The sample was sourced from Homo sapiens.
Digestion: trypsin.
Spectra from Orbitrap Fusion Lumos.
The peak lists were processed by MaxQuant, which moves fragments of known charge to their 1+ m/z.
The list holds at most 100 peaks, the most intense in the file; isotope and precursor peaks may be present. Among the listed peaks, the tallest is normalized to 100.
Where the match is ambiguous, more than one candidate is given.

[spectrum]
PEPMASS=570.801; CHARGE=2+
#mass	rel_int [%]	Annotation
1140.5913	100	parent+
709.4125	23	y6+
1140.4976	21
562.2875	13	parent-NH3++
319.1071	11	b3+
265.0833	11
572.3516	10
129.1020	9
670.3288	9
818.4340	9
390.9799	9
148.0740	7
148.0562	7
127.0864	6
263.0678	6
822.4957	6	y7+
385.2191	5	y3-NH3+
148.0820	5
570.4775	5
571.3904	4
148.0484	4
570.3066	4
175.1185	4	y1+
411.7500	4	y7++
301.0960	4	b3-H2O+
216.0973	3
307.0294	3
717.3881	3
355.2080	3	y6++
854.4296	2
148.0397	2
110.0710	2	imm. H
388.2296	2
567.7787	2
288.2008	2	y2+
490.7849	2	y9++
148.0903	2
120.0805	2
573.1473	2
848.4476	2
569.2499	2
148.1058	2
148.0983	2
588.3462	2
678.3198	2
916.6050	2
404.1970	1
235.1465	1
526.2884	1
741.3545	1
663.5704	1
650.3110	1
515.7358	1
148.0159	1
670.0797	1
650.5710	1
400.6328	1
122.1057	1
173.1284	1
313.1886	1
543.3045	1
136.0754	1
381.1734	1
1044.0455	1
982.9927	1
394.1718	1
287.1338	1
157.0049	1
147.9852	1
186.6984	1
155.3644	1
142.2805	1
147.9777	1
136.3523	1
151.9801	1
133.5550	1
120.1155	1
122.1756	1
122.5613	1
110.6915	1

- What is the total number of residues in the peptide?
  10 amino acid residues.

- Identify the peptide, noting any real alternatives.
  C[Carbamidomethyl]SAIHAVNLR
Certainty: secure